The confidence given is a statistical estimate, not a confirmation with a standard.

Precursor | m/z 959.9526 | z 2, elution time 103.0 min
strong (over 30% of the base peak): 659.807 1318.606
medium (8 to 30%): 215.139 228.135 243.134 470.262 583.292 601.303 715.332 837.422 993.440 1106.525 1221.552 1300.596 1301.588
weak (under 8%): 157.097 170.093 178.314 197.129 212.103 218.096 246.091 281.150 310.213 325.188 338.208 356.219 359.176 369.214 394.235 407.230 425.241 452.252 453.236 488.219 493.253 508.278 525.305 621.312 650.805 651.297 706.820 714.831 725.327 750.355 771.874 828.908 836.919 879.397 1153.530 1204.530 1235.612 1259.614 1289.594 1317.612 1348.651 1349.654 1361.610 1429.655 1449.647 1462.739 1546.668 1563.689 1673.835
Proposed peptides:
* EILNMPN(+0.98)LNEEQRNGF 99%
Theoretical neutral mass: 1917.8891 Da
Error: +0.8 ppm
Intensity explained: 73%
Bonds covered: 11 of 15
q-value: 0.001
Protein: Immunoglobulin G-binding protein A (spa, P38507)
Measured neutral mass: 1917.891 Da
Peak labels:
a2 215.139
internal-NM-28 218.096
internal-LN 228.135
b2 243.134
internal-NM 246.091
b3-18 338.208
b3 356.219
internal-LNM 359.176
b4-18 452.252
b4-17 453.236
b4 470.262
y8-18(2+) 488.219
y4 493.253
b5-18 583.292
b5 601.303
y5 621.312
y11-18(2+) 650.805
y11-17(2+) 651.297
y11(2+) 659.807
y12(2+) 725.327
y6 750.355
y7 879.397
y8 993.440
y9 1106.525
y10-17 1204.530
y10 1221.552
y11-18 1300.596
y11-17 1301.588
y11 1318.606
y12 1449.647
y13-17 1546.668
y13 1563.689

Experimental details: Taxon: Homo sapiens. Sample conditions: method: Orbitrap Fusion Lumos, chymotrypsin digest, EThcD. Proteolysis: chymotrypsin. MS/MS fragmentation: HCD.